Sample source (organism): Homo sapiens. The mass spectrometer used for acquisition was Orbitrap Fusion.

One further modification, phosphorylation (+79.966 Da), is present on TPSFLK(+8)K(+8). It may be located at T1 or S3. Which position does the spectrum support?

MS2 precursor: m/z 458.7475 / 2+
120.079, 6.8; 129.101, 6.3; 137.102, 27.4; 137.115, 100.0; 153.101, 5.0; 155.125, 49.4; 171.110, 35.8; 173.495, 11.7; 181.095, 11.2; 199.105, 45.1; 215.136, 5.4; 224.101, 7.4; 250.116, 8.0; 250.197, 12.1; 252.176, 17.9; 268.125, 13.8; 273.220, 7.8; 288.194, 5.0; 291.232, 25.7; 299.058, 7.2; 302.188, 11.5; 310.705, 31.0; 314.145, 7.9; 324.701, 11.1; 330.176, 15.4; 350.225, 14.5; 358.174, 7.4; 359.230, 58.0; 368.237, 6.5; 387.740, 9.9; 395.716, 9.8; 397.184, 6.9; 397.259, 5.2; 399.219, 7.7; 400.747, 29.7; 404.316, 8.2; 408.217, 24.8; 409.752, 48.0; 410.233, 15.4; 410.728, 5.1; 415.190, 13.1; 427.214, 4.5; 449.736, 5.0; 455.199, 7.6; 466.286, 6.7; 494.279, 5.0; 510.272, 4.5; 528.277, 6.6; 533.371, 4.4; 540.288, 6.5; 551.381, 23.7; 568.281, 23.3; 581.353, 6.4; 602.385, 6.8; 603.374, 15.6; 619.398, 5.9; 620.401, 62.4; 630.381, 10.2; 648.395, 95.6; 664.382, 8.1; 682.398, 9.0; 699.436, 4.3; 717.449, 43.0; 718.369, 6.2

b2+ at 199.105 and y6++ at 408.217 will fit S3 but will not fit T1. S3 is the modified position, so the peptide reads TPS(ph)FLK(+8)K(+8).

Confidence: very high, 99%
Fragment assignments: 155.125 = y1+, 291.232 = y2+, 404.316 = y3+, 551.381 = y4+, 408.217 = y6++, 199.105 = b2+, 137.115 = y1-H2O+, 273.220 = y2-H2O+, 533.371 = y4-H2O+, 620.401 = y5-H3PO4+, 310.705 = y5-H3PO4++, 717.449 = y6-H3PO4+, 359.230 = y6-H3PO4++, 181.095 = b2-H2O+, 268.125 = b3-H3PO4+, 415.190 = b4-H3PO4+, 528.277 = b5-H3PO4+, 664.382 = b6-H3PO4+, 171.110 = a2+, 409.752 = precursor-H3PO4++, 449.736 = precursor-H2O++, 250.197 = LK(+8) internal, 397.259 = FLK(+8) internal, 120.079 = F immonium